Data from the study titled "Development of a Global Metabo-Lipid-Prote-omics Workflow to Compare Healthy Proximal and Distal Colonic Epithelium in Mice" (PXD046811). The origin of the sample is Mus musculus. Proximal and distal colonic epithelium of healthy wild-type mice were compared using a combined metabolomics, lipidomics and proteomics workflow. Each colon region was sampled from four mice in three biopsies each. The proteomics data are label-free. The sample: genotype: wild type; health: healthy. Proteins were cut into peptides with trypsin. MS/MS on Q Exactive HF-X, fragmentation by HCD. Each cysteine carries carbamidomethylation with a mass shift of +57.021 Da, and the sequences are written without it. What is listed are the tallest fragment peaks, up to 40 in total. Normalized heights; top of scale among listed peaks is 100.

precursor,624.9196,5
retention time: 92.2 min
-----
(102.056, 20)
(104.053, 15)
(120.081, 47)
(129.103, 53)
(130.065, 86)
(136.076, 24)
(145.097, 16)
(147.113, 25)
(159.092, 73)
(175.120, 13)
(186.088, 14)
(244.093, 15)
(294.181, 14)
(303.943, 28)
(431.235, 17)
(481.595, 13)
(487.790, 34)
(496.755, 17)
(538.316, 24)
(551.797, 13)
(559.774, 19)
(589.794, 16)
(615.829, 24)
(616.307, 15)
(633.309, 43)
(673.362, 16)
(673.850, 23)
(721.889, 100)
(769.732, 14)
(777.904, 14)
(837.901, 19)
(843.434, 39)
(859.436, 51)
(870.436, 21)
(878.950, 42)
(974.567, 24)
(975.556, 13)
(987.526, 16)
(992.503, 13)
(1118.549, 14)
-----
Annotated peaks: imm. E = 102.056, imm. M = 104.053, imm. F = 120.081, y1-H2O = 129.103, imm. Y = 136.076, y1 = 147.113, imm. W = 159.092, internal-AN = 186.088, internal-NE = 244.093, y2 = 294.181, b8²⁺ = 431.235, y13³⁺ = 481.595, b9²⁺ = 496.755, b10²⁺ = 589.794, b11²⁺ = 633.309, y12²⁺ = 673.362, y13²⁺ = 721.889, y14-NH3²⁺ = 777.904, y15²⁺ = 843.434, y7 = 859.436, y16-NH3²⁺ = 870.436, y16²⁺ = 878.950, y8 = 987.526, b9 = 992.503
Best hit: DKNHPAVVMWSVANEPSSALKPAAYYFK
How sure: very likely, 90%
Other contenders: none found
Theoretical neutral mass: 3119.5539 Da; Error: +2.5 ppm; Matched intensity: 65%; Bond coverage: 12 of 27; Source protein: Beta-glucuronidase (Gusb, P12265); Organism: Mus musculus; Residues whose order the peaks leave open: D1-V8, N14-E15, S17-L20, P22-Y26